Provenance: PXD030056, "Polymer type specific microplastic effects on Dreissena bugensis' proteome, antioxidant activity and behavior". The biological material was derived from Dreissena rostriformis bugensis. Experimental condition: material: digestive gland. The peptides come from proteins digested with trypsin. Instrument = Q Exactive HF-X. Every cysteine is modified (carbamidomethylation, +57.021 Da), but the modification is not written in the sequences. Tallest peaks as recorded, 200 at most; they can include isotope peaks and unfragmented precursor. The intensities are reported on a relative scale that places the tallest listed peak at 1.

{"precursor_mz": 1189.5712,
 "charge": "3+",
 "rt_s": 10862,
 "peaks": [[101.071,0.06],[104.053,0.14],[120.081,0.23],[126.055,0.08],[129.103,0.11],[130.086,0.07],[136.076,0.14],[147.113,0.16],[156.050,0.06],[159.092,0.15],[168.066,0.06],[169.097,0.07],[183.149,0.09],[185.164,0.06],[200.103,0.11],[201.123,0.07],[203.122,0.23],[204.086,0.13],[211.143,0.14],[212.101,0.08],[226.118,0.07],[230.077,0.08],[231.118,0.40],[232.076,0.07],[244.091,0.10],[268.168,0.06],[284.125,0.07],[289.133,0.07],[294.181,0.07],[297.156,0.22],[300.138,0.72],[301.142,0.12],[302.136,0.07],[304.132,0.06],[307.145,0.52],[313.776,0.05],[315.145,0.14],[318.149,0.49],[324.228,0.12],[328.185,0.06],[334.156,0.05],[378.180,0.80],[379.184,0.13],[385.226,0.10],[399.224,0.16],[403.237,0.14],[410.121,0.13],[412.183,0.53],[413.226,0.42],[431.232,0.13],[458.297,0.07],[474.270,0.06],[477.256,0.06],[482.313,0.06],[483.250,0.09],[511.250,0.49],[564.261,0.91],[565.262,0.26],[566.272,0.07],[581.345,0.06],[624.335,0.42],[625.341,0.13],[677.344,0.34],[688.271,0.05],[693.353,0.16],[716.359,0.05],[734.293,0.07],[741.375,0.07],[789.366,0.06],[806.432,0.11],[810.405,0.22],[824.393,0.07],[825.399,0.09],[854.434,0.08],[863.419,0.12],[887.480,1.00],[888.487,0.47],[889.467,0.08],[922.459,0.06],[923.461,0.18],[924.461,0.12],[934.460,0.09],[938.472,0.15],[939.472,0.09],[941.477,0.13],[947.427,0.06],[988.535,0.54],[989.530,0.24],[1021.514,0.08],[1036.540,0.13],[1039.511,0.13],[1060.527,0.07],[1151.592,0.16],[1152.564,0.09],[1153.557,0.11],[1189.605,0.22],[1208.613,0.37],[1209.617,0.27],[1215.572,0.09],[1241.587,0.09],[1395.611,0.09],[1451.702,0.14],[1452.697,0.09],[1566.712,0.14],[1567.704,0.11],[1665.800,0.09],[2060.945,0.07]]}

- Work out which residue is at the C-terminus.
  Lysine, written K.

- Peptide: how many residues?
  31 residues.

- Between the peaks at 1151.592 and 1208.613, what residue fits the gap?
  The step is 57.021; glycine (G) has residue mass 57.021 and matches it.

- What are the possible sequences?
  {"MVSIPAQDVIWQTMATEVDNEGYTPLLWACK": 0.99}

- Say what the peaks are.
  y1 147.113, y2 307.145, y3 378.180, y4 564.261, y5 677.344, y7 887.480, y8 988.535, y9 1151.592, y10 1208.613, y12 1451.702, y13 1566.712, y14 1665.800, b2 231.118, b3 318.149, b4 431.232, b9 941.477, y1-H2O 129.103, y1-NH3 130.086, y2-H2O 289.133, b3-H2O 300.138, b4-H2O 413.226, b8-H2O 824.393, b9-H2O 923.461, b10-H2O 1036.540, a2 203.122, a4 403.237, int(PA) 169.097, int(IP-CO) 183.149, int(AQ) 200.103, int(SI) 201.123, int(IP) 211.143, int(DN) 230.077, int(AC) 232.076, int(QD) 244.091, int(ATE-H2O) 284.125, int(PAQ) 297.156, int(ATE) 302.136, int(TMA) 304.132, int(WQ) 315.145, int(PLL) 324.228, int(DVI) 328.185, int(PAQD) 412.183, int(PAQDV) 511.250, int(PLLWA) 581.345, int(PAQDVI) 624.335, int(PLLWAC) 741.375, imm. Q 101.071, imm. M 104.053, imm. Y 136.076, imm. W 159.092, b3-H2O isotope 301.142, y3 isotope 379.184, y4 isotope 565.262, int(PAQDVI) isotope 625.341, y7 isotope 888.487, b9-H2O isotope 924.461, y8 isotope 989.530, y10 isotope 1209.617, y12 isotope 1452.697, y13 isotope 1567.704

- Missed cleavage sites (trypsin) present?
  None present.

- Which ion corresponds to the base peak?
  m/z 887.480 represents y7, namely the last 7 residues (PLLWACK), charge 1+.

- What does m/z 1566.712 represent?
  m/z 1566.712 is assigned as y13, that is, the last 13 residues (DNEGYTPLLWACK), charge 1+.